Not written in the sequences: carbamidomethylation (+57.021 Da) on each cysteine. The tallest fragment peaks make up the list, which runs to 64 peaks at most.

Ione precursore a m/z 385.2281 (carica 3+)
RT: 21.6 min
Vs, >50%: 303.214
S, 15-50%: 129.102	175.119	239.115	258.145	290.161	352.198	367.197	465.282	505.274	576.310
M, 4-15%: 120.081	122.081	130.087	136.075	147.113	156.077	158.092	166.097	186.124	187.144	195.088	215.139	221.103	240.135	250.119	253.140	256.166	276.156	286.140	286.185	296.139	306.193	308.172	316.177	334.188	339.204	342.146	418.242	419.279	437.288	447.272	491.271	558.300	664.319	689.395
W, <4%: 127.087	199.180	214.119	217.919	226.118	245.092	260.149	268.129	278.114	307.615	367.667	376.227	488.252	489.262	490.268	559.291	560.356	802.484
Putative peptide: HTIILASDKR
Certainty: firm, 99%
Mods: none
Monoisotopic mass: 1152.6615 Da
Cleavages seen: 8 of 9
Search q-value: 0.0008
Annotated peaks: {"175.119": "y1", "303.214": "y2", "418.242": "y3", "505.274": "y4", "253.140": "y4^2", "576.310": "y5", "689.395": "y6", "802.484": "y7", "239.115": "b2", "352.198": "b3", "465.282": "b4", "158.092": "y1-NH3", "286.185": "y2-NH3", "558.300": "y5-H2O", "221.103": "b2-H2O", "334.188": "b3-H2O", "447.272": "b4-H2O", "560.356": "b5-H2O", "437.288": "a4", "187.144": "int(TI-CO)", "215.139": "int(TI)"}

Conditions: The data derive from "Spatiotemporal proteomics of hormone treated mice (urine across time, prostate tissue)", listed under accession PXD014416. The sample was obtained from Mus musculus. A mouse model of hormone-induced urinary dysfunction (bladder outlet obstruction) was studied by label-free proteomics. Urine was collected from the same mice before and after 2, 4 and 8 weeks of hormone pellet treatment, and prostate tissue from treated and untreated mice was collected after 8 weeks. Sample conditions: material: urine; treatment: untreated (before hormone pellet); time: 0 weeks. Peptides were produced with trypsin as the protease. Run on Q Exactive, fragmented with HCD.